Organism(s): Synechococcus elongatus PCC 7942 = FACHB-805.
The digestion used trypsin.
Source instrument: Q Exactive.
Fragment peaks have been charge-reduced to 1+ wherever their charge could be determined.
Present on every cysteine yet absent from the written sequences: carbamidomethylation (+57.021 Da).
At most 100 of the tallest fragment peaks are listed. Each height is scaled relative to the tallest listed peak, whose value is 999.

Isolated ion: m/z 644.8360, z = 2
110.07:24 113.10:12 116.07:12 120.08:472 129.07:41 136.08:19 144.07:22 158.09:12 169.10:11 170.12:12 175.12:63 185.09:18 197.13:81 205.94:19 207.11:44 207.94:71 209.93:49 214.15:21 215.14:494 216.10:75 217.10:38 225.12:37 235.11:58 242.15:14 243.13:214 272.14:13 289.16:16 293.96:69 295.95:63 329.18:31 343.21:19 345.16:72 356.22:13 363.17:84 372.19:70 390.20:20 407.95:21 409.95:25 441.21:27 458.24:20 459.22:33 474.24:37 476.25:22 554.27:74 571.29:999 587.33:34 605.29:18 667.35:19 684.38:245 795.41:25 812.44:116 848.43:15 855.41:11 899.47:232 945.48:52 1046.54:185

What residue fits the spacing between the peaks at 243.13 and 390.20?
Subtraction gives 147.07, which matches the residue mass of phenylalanine (F) (147.07).

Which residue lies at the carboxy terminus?
Arginine (R)

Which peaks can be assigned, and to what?
175.12: y1+; 289.16: y2+; 474.24: y4+; 571.29: y5+; 684.38: y6+; 812.44: y7+; 899.47: y8+; 1046.54: y9+; 243.13: b2+; 390.20: b3+; 605.29: b5+; 158.09: y1-NH3+; 272.14: y2-NH3+; 554.27: y5-NH3+; 667.35: y6-NH3+; 795.41: y7-NH3+; 225.12: b2-H2O+; 372.19: b3-H2O+; 459.22: b4-H2O+; 215.14: a2+; 169.10: int PA; 207.11: int FS-CO; 214.15: int QL-CO; 216.10: int SQ; 217.10: int FS-H2O; 235.11: int FS; 242.15: int QL; 329.18: int SQL; 345.16: int FSQ-H2O; 363.17: int FSQ; 476.25: int IFSQ; 120.08: imm. F

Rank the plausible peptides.
EIFSQLPANNR
Match probability: 99%